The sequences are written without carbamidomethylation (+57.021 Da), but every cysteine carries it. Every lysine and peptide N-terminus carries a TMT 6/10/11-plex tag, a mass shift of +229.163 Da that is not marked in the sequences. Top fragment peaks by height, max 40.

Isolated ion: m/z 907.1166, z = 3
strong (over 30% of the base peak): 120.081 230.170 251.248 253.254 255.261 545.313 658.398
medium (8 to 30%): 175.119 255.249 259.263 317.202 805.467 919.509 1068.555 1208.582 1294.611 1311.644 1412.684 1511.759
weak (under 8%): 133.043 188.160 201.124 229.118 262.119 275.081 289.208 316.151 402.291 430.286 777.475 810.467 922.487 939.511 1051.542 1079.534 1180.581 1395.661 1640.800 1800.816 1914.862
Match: SLDLFNCEVTNEEEYKDR - near certain, 99%
Modified residues: only the fixed ones
Precursor mass error: +2.5 ppm
Backbone bonds with an ion: 14 of 17
Neutral mass: 2718.328 Da
Identified fragments: [(545.313, "b3"), (658.398, "b4"), (230.170, "whole tag"), (120.081, "immonium F"), (805.467, "b5"), (1412.684, "y9"), (175.119, "y1"), (919.509, "b6"), (317.202, "b1"), (1311.644, "y8"), (1294.611, "y8-NH3"), (1511.759, "y10"), (1208.582, "b8"), (1068.555, "y6"), (1395.661, "y9-NH3"), (777.475, "a5"), (1079.534, "b7"), (810.467, "y4"), (133.043, "immonium C(cam)"), (1180.581, "a8"), (939.511, "y5"), (289.208, "a1"), (1914.862, "y13"), (262.119, "FN internal"), (201.124, "VT internal"), (1800.816, "y12"), (430.286, "b2"), (229.118, "LD internal"), (275.081, "NC internal"), (402.291, "a2"), (922.487, "y5-NH3"), (1051.542, "a7"), (1640.800, "y11")]

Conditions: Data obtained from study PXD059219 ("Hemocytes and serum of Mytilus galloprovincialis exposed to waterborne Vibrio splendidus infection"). Organism of origin: Mytilus galloprovincialis. Sample details: run type: fraction series; material: hemocytes; tmt mix: 5 control and 5 Vibrio splendidus infected pools; fraction: high pH fraction 4. Digest: trypsin. Analysis was carried out on LTQ Orbitrap Elite.